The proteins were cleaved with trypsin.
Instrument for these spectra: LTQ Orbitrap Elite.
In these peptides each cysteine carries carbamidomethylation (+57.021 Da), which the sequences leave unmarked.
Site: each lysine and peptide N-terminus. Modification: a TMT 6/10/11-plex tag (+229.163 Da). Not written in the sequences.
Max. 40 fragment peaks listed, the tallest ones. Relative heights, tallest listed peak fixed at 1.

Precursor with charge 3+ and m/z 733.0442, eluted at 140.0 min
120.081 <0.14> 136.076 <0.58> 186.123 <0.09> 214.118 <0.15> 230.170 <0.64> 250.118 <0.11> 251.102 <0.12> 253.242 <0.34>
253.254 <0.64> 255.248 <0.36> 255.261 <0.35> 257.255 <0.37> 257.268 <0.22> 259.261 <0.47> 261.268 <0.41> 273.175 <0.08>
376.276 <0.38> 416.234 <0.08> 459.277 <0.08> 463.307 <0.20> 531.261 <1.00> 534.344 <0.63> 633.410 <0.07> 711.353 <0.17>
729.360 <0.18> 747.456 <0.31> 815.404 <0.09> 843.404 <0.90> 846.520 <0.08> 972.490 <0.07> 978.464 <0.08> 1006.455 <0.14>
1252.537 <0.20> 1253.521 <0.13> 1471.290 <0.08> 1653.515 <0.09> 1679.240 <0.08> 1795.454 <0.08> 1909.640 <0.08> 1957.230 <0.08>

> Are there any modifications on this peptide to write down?
No reportable modification.

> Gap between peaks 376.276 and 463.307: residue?
The difference is 87.031, which corresponds to serine (S), residue mass 87.032.

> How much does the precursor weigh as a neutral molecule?
From (m/z − 1.00728) × 3 we get 2196.111 Da.

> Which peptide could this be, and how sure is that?
ADDPTNYMDVVNVASK (prob. 0.99)

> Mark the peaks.
* 136.076 = Y immonium
* 186.123 = internal VN-CO
* 214.118 = internal VN
* 230.170 = tag ion
* 376.276 = y(1)
* 416.234 = b(2)
* 463.307 = y(2)
* 531.261 = b(3)
* 534.344 = y(3)
* 633.410 = y(4)
* 711.353 = b(5)-H2O
* 729.360 = b(5)
* 747.456 = y(5)
* 815.404 = a(6)
* 843.404 = b(6)
* 846.520 = y(6)
* 1252.537 = b(9)

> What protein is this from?
Clathrin heavy chain (MGAL_10B026917, A0A8B6GYC9), residues 1137 to 1152.

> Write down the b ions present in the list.
b2, b3, b5, b6 and b9.

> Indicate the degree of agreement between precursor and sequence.
m/z calculated: 733.0452. Resulting error: -1.4 ppm.

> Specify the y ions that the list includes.
y1, y2, y3, y4, y5 and y6.